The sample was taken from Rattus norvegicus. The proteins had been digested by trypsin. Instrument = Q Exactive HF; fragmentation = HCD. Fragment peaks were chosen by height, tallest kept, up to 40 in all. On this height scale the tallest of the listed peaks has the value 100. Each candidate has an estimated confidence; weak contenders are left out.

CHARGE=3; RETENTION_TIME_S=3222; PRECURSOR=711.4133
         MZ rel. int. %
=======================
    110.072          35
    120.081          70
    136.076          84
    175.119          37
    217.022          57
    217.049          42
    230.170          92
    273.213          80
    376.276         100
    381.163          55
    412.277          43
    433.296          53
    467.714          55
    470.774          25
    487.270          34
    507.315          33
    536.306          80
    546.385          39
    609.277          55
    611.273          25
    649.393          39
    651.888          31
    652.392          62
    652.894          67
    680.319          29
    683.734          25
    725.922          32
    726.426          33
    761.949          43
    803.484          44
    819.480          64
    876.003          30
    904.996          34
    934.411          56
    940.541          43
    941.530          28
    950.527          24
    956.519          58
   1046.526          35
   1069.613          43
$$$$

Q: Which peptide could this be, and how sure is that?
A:
- (+229.16)-VVVENGELIMGILC(+57.02)K(+229.16) (confidence 99%)

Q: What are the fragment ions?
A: [(230.170, "tag ion"), (376.276, "y1+"), (536.306, "y2+"), (649.393, "y3+"), (819.480, "y5+"), (950.527, "y6+"), (956.519, "b7+"), (1069.613, "b8+")]

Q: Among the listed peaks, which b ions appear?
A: b7 and b8.

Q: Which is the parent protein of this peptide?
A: DNA-directed RNA polymerase subunit (Polr2a, D4A5A6), residues 628 to 642.

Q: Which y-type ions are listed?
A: y1, y2, y3, y5 and y6.